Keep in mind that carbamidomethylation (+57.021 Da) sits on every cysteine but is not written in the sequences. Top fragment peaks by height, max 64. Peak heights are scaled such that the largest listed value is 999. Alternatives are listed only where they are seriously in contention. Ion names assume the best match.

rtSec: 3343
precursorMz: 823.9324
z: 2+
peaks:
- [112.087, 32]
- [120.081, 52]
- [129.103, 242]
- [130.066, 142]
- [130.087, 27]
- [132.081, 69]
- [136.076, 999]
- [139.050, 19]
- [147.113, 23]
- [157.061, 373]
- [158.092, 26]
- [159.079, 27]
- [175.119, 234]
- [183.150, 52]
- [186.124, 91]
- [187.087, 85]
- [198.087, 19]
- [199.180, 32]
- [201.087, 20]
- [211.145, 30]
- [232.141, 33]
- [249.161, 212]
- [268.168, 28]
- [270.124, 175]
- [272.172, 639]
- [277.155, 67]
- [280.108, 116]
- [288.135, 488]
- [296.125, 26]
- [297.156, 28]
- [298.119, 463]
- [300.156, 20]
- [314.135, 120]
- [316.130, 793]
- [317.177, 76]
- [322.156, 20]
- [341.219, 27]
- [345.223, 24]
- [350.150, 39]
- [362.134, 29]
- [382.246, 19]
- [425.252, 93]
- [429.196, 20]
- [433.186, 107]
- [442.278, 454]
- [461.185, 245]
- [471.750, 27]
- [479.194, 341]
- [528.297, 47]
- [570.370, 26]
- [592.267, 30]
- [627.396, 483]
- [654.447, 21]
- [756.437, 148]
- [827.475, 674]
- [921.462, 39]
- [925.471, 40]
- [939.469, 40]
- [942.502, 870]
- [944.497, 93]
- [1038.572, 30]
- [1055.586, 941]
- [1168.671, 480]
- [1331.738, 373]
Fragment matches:
136.08 → Y immonium
1055.59 → y10
942.50 → y9
316.13 → b2
827.48 → y8
288.14 → a2
627.40 → y6
1168.67 → y11
298.12 → b2-H2O
442.28 → y4
1331.74 → y12
479.19 → b3
461.19 → b3-H2O
175.12 → y1
249.16 → internal YI-CO
756.44 → y7
425.25 → y4-NH3
186.12 → internal GK
277.16 → internal YI
183.15 → internal PL-CO
528.30 → y10++
925.47 → y9-NH3
350.15 → internal WY
232.14 → y2
112.09 → R-NH3 immonium
211.15 → internal PL
268.17 → internal PLG
471.75 → y9++
570.37 → y5
158.09 → y1-NH3
345.22 → y3
429.20 → internal IDAE
300.16 → internal IDA
322.16 → internal WY-CO
201.09 → internal AE
Candidate: EWYIIDAEGKPLGR, very high
Mods: none
Elemental formula: C76H115N19O22
Share of listed intensity explained: 77%
Bond coverage: 12 of 13
Protein match: Large ribosomal subunit protein uL13 (rplM, A0A0B7GQB7)
Protein positions: 14-27

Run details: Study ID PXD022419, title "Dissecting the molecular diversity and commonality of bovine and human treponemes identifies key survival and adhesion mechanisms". Recorded for this sample: material: cell pellet. The proteins were cleaved with trypsin. Data were collected on Q Exactive.